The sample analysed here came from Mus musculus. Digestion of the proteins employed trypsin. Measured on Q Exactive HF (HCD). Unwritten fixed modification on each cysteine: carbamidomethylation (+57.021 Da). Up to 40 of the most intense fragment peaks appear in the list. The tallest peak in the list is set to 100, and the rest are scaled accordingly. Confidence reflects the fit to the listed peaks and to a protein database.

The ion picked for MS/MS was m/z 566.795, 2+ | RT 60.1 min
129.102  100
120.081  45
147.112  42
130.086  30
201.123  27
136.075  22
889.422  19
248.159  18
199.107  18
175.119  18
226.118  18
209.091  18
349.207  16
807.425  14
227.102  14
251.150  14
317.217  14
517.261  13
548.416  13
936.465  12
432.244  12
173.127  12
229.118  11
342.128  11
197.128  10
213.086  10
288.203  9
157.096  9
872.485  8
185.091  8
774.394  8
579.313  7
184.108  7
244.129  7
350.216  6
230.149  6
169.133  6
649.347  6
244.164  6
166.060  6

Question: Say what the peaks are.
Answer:
| m/z | ion |
|---|---|
| 120.081 | immonium F |
| 129.102 | y_1-H2O |
| 130.086 | y_1-NH3 |
| 147.112 | y_1 |
| 169.133 | a_2 |
| 197.128 | b_2 |
| 317.217 | y_3 |
| 342.128 | internal PED |
| 432.244 | y_4 |
| 517.261 | y_9²⁺ |
| 579.313 | y_5 |
| 807.425 | y_7 |
| 936.465 | y_8 |

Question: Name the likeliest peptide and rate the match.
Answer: VPEDLFN(deam)GLK
Confidence: secure, 99%

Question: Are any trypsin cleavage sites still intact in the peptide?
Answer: No site was missed.

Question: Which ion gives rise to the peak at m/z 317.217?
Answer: That's y_3 at m/z 317.217, in other words the last 3 residues (GLK), charge 1+.

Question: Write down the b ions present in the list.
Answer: b2.